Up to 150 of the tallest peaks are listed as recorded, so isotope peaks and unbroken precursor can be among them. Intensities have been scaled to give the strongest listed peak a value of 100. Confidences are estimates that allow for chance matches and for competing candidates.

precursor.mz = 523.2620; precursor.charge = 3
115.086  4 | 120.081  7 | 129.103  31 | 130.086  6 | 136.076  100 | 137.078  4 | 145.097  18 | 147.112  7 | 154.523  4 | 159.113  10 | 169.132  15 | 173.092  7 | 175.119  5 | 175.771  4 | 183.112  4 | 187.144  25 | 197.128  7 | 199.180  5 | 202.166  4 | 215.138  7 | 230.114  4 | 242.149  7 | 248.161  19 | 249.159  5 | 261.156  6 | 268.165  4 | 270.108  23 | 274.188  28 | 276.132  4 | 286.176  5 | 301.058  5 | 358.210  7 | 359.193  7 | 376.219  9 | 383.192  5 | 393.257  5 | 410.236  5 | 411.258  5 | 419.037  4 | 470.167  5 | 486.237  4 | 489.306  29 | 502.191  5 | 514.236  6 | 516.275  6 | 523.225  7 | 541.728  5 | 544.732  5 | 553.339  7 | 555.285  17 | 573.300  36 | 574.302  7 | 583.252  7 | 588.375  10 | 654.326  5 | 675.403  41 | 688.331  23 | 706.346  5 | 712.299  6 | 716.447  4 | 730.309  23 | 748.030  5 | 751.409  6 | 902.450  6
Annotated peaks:
136.076  Y immonium
675.403  y6
129.103  y1-H2O
489.306  y4
270.108  internal PGD
730.309  b7
248.161  y2
588.375  y5
376.219  y3
242.149  internal IQ
359.193  y3-NH3
147.112  y1
583.252  b6-H2O
358.210  y3-H2O
514.236  b5
712.299  b7-H2O
130.086  y1-NH3
383.192  internal PGDL
286.176  y5-NH3²⁺
486.237  a5
137.078  Y immonium+i
230.114  internal QT
Putative peptide: MPGDLSEYSVIQTK (99%)
Molecular formula: C68H110N16O24S; Monoisotopic mass: 1566.7600 Da; Explained intensity: 51%; Bond coverage: 8 of 13; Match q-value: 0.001; Source protein: UTP--glucose-1-phosphate uridylyltransferase (galF, P0AAB7); Neutral mass: 1566.764 Da; Order taken from the database: M1-L5, S6-E7

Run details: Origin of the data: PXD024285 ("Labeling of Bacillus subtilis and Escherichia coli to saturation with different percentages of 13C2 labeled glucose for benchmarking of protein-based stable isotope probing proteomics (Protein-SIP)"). Species listed for the study: Escherichia coli and Bacillus subtilis subsp. subtilis 6051-HGW. Sample conditions: strain: K12; material: cells; medium: M9 minimal medium with glucose; treatment: glucose-2-13C labeling; dose: 0% 13C2 glucose (natural abundance). Proteins were proteolysed with trypsin. Instrument and fragmentation method: Q Exactive Plus, HCD.